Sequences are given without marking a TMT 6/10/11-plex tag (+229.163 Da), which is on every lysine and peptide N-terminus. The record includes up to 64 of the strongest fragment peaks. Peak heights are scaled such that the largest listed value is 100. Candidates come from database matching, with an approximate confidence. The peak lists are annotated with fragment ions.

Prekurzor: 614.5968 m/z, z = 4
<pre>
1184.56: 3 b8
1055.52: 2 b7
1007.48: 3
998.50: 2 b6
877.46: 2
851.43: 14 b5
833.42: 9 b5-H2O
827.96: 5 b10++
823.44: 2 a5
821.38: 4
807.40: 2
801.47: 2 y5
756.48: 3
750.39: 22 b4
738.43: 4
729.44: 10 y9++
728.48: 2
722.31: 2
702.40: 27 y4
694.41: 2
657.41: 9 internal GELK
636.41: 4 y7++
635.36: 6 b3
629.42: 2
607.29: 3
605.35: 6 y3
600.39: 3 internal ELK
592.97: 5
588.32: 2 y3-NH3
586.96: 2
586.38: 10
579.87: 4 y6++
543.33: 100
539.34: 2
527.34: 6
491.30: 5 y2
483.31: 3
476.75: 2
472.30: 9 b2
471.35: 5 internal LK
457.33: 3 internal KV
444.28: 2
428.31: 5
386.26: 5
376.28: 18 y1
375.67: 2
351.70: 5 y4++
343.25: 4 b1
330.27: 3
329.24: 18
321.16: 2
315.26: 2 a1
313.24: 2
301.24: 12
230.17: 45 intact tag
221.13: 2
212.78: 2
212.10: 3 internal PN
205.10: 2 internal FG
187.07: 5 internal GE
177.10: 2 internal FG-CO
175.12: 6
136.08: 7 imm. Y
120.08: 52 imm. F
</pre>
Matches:
1. IEYDTFGELKVPNDK, 99%
Modified residues: only the fixed ones; Molecular formula: C104[13C]12H182N21[15N]3O33; Theoretical neutral mass: 2454.3615 Da; Mass error: -1.4 ppm; Share of listed intensity explained: 57%; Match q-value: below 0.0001

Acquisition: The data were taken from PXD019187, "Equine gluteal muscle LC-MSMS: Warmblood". The origin of the sample is Equus caballus. Recorded for this sample: strain: Warmblood; material: gluteus medius muscle; mixed groups: myofibrillar myopathy and control horses in one TMT10 set; extract: RIPA buffer protein extract, tryptic peptides. Proteolytic enzyme: trypsin. Instrument = Q Exactive HF.